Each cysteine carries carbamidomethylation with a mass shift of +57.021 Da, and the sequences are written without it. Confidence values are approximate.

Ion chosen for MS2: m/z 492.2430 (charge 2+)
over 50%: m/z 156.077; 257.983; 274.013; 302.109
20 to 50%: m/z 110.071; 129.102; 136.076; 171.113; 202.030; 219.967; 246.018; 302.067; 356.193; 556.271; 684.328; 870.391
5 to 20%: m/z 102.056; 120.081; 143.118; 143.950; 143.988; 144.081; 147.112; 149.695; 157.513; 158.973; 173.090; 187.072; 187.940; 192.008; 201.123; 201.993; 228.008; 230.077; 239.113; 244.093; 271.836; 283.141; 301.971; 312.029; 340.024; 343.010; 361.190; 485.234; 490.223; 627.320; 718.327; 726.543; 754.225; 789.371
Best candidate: LGEGAAESLH
Assignment confidence: almost certain
Modifications: none | Formula: C41H66N12O16 | Calculated monoisotopic mass: 982.4720 Da | Error: -0.5 ppm | Explained intensity: 29% | Bonds covered: 7 of 9 | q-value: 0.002 | Protein's organism: Arabidopsis thaliana | Observed mass: 982.471 Da
Assigned peaks: 102.056 is immonium E | 110.071 is immonium H | 143.118 is a2 | 156.077 is y1 | 171.113 is b2 | 244.093 is internal-GEG | 356.193 is y3 | 485.234 is y4 | 556.271 is y5 | 684.328 is y7 | 870.391 is y9

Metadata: Sample source (organism): Arabidopsis thaliana. Sample details: strain: Columbia-0; genotype: wild type. Protease for the digest: trypsin. For these measurements the instrument was Q Exactive HF and fragmentation was done by HCD.